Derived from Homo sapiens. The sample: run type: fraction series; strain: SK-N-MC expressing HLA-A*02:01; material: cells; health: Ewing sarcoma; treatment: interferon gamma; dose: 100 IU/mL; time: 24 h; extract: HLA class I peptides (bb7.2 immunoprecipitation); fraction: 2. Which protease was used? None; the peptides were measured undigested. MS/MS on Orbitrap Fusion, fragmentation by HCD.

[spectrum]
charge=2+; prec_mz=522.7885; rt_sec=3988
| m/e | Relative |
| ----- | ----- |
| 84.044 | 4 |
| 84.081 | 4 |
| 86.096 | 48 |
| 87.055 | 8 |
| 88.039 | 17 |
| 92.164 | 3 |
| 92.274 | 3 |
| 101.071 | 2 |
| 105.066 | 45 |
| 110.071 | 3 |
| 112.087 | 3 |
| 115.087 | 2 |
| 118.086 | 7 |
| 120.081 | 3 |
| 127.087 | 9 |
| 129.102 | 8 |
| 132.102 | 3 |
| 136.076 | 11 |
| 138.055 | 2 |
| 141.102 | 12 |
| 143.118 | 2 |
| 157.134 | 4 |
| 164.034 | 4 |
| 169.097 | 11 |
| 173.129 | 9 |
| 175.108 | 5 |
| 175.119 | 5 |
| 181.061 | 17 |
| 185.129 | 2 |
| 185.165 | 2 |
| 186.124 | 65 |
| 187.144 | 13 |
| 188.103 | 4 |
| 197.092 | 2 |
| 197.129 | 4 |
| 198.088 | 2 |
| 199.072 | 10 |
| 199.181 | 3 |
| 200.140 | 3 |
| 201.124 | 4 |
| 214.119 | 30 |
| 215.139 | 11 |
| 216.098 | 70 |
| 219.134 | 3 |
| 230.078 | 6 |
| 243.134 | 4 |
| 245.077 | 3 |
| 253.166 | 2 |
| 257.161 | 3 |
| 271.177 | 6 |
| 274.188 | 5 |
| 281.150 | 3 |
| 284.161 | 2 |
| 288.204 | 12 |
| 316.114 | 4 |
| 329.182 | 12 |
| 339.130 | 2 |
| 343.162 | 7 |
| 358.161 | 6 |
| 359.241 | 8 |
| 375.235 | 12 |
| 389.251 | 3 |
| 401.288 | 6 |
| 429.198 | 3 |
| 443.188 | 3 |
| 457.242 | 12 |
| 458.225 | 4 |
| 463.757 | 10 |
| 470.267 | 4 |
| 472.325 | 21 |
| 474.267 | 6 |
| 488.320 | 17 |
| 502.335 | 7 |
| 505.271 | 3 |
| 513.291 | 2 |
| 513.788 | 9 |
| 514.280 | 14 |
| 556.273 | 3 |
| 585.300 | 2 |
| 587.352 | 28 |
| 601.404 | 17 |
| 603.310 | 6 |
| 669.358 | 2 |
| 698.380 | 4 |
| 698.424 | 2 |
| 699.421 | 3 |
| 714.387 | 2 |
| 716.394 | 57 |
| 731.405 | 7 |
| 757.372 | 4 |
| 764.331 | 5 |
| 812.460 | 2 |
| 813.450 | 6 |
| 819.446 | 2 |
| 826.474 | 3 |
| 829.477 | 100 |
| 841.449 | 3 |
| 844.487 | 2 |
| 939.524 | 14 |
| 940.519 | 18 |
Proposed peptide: SQLEDAIRL
Probability: 0.99
Mods: none
Error: +1.3 ppm
Order taken from the database: S1-Q2
Fragment matches: 84.044 Imm-E-H2O, 86.096 Imm-L/I, 88.039 Imm-D, 101.071 Imm-Q, 112.087 Imm-R-NH3, 132.102 y1, 157.134 internal AI-CO, 185.129 internal AI, 188.103 a2, 198.088 b2-H2O, 199.072 b2-NH3, 215.139 internal LE-CO, 216.098 b2, 243.134 internal LE, 245.077 internal ED, 271.177 y2-NH3, 288.204 y2, 316.114 internal EDA, 329.182 b3, 358.161 internal LED, 401.288 y3, 429.198 internal LEDA, 457.242 b8²⁺, 458.225 b4, 470.267 y8-H2O²⁺, 472.325 y4, 513.788 parent-H2O²⁺, 514.280 parent-NH3²⁺, 587.352 y5, 698.380 y6-H2O, 716.394 y6, 757.372 b7, 812.460 y7-NH3, 829.477 y7, 939.524 y8-H2O, 940.519 y8-NH3
Further peaks fit a co-eluting peptide: NVNDLLTRV [z=2] - 118.086 y1, 214.119 b2, 274.188 y2, 375.235 y3, 443.188 b4, 488.320 y4, 556.273 b5, 601.404 y5, 669.358 b6